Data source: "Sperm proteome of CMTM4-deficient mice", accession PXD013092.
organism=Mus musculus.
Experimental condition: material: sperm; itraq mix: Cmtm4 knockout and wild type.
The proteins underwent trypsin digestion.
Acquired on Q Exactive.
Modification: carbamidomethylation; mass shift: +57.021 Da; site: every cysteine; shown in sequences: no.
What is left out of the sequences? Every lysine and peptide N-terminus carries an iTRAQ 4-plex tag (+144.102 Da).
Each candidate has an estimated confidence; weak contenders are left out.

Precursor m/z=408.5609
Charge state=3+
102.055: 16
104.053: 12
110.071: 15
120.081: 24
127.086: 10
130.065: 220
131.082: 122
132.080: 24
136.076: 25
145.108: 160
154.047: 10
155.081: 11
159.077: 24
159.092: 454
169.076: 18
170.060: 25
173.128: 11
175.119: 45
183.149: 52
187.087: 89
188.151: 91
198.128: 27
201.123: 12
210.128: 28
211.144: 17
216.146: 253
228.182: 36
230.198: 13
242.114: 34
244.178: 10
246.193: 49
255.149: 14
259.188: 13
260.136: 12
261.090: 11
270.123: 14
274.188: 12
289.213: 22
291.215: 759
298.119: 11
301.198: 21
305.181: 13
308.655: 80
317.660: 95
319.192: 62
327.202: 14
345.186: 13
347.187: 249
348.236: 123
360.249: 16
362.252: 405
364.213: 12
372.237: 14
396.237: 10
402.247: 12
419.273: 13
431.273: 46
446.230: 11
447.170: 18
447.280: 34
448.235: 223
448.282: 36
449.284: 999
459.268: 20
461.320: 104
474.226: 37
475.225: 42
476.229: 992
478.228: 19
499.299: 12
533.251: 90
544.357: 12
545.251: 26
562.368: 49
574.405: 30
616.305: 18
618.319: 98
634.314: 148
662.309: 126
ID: AMEWISAK
Certainty: very strong
Modified residues: only the fixed ones | Calculated mass: 1222.6624 Da | Error: -1.2 ppm | Matched intensity: 74% | Cleavages seen: 7 of 7 | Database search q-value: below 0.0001 | Protein's organism: Mus musculus | Observed mass: 1222.661 Da
Annotation: {"immonium E": 102.055, "immonium M": 104.053, "int. SA-CO": 131.082, "intact tag": 145.108, "int. SA": 159.077, "immonium W": 159.092, "int. IS-CO": 173.128, "a1+": 188.151, "int. IS": 201.123, "b1+": 216.146, "int. ME": 261.090, "y1-NH3+": 274.188, "y1+": 291.215, "a2+": 319.192, "b2+": 347.187, "y2+": 362.252, "y3-H2O+": 431.273, "int. MEW": 447.170, "a3+": 448.235, "y3+": 449.284, "b3+": 476.229, "y4-H2O+": 544.357, "y4+": 562.368, "a4+": 634.314, "b4+": 662.309}